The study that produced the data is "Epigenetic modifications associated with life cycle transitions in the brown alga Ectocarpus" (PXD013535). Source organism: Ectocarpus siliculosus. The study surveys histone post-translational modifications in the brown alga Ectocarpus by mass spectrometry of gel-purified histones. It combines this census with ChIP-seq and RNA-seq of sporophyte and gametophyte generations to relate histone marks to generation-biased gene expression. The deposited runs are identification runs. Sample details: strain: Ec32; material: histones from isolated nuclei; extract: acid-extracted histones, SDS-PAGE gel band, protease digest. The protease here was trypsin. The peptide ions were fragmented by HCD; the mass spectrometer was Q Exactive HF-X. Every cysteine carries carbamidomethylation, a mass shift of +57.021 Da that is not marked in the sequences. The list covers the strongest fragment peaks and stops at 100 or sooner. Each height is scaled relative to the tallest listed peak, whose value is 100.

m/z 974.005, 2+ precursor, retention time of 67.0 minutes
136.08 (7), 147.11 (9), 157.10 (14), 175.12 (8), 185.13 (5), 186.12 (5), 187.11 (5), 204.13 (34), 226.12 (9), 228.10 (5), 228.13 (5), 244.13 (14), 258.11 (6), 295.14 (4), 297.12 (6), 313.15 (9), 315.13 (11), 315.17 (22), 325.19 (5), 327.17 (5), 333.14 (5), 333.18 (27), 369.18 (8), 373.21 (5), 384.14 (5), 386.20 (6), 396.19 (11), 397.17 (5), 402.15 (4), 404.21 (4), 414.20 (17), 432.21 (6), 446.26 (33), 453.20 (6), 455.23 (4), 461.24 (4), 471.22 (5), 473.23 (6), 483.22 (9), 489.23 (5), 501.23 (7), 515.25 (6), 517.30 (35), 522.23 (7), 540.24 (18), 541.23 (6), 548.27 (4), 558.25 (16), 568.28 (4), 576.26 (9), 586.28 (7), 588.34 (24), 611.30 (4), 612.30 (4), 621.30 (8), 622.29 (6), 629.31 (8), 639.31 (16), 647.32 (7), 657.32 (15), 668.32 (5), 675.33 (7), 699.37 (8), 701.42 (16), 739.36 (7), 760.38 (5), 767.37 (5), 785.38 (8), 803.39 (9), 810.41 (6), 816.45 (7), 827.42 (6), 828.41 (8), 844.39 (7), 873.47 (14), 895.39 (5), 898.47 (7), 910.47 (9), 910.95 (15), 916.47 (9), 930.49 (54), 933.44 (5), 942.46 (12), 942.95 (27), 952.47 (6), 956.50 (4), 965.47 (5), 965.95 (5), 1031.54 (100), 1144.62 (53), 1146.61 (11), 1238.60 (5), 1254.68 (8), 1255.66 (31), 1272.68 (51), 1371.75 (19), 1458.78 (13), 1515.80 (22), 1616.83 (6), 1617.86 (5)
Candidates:
1. GVSSTGSVQITGGDLAALEGK [99%]
Mods: none
Molecular formula: C81H139N23O32
Calculated monoisotopic mass: 1945.9956 Da
Share of listed intensity explained: 65%
Cleavages seen: 18 of 20
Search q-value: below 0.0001
Protein match: Hypoxanthine phosphoribosyltransferase (Esi_0002_0301, D7FQD8)
Species: Ectocarpus siliculosus
Neutral mass: 1945.995 Da
Residues whose order the peaks leave open: G1-V2, S4-T5
What each peak is: 1031.54: y11, 930.49: y10, 1144.62: y12, 1272.68: y13, 517.30: y5, 204.13: y2, 446.26: y4, 1255.66: y13-NH3, 333.18: y3, 588.34: y6, 1515.80: y16, 315.17: y3-H2O, 1371.75: y14, 414.20: b5-H2O, 701.42: y7, 558.25: b7-H2O, 657.32: b8-H2O, 244.13: b3, 157.10: b2, 873.47: y9, 1458.78: y15, 313.15: b4-H2O, 576.26: b7, 147.11: y1, 803.39: b9, 916.47: b10, 226.12: b3-H2O, 785.38: b9-H2O, 1254.68: y13-H2O, 675.33: b8, 816.45: y8, 898.47: b10-H2O, 432.21: b5, 186.12: y2-H2O, 471.22: b6-H2O, 187.11: y2-NH3, 228.13: internal-VQ, 185.13: internal-LA, 489.23: b6, 333.14: internal-SSTG, 548.27: a7, 461.24: a6